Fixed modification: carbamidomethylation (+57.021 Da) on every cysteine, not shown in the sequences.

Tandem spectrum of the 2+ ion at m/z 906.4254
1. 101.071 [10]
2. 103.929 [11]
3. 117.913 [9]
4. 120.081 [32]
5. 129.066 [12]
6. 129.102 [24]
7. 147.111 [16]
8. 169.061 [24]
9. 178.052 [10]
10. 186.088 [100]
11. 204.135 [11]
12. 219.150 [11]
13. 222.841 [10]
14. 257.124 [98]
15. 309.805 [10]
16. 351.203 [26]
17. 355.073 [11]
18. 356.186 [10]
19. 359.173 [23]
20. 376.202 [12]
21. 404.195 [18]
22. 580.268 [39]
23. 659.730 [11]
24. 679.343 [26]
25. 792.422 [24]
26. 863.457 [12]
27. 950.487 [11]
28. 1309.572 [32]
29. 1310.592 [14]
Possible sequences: {"GQAFVDDESALVNDFGK": "99%"}
Elemental formula: C79H118N20O29
Calculated monoisotopic mass: 1810.8374 Da
Mass error: -0.6 ppm
Cleavages seen: 12 of 16
Measured neutral mass: 1810.836 Da
Residues the ladder does not order: G1-Q2, D6-E8, N13-D14
Peak assignments:
1. 101.071 [10] (immonium Q)
2. 103.929 [11] (unknown)
3. 117.913 [9] (unknown)
4. 120.081 [32] (immonium F)
5. 129.066 [12] (unknown)
6. 129.102 [24] (y1-H2O)
7. 147.111 [16] (y1)
8. 169.061 [24] (b2-NH3)
9. 178.052 [10] (unknown)
10. 186.088 [100] (b2)
11. 204.135 [11] (y2)
12. 219.150 [11] (unknown)
13. 222.841 [10] (unknown)
14. 257.124 [98] (b3)
15. 309.805 [10] (unknown)
16. 351.203 [26] (y3)
17. 355.073 [11] (unknown)
18. 356.186 [10] (unknown)
19. 359.173 [23] (unknown)
20. 376.202 [12] (unknown)
21. 404.195 [18] (b4)
22. 580.268 [39] (y5)
23. 659.730 [11] (unknown)
24. 679.343 [26] (y6)
25. 792.422 [24] (y7)
26. 863.457 [12] (y8)
27. 950.487 [11] (y9)
28. 1309.572 [32] (y12)
29. 1310.592 [14] (unknown)

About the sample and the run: Enzyme used for proteolysis: trypsin. Acquisition was done on Orbitrap Fusion. These are deconvoluted peaks, so an ion of higher charge, the precursor included, can appear at its 1+ m/z.